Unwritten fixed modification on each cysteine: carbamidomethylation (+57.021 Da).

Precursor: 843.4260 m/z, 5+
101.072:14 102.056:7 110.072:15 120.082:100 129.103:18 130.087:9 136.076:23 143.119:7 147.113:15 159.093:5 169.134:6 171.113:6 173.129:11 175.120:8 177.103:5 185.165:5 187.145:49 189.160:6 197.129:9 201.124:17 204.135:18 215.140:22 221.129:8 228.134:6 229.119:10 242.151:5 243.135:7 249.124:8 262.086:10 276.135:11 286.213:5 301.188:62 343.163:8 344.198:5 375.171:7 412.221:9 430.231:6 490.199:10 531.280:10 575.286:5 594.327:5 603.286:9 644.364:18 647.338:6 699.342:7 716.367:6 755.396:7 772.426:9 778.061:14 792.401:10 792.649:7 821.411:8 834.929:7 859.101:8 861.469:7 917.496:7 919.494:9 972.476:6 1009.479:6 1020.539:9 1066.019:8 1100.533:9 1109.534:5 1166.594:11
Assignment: VENM[Oxidation]IIPAQGHFGISAATGGLADDHDVLSFLTFQLTEPGK (90%)
Calculated mass: 4212.0838 Da
Mass error: +2.3 ppm
Bonds covered: 14 of 39
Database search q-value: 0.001
From protein: Protein ERGIC-53 (LMAN1, P49257)
Protein positions: 233-272
Protein's organism: Homo sapiens
What each peak is:
mz,ion
101.072,Q immonium
102.056,E immonium
110.072,H immonium
120.082,F immonium
129.103,y1-H2O
130.087,y1-NH3
143.119,internal GI-CO
147.113,y1
171.113,internal GI
187.145,internal LT-CO
197.129,internal LT-H2O
201.124,a2
204.135,y2
215.140,internal LT
221.129,internal TF-CO
228.134,internal GGL
229.119,b2
242.151,internal QL
249.124,internal TF
262.086,internal NM[Oxidation]
276.135,internal FQ
301.188,y3
343.163,b3
375.171,internal NM[Oxidation]I
412.221,y4-H2O
430.231,y4
490.199,b4
531.280,y5
575.286,a5
603.286,b5
644.364,y6
699.342,b6-NH3
716.367,b6
755.396,y7-NH3
772.426,y7
919.494,y8
1020.539,y9
1166.594,y34 3+

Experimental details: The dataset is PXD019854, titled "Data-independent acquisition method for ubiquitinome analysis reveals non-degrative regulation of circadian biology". The sample is from Homo sapiens. Protein cleavage by trypsin. How were the spectra acquired? On Q Exactive, using HCD.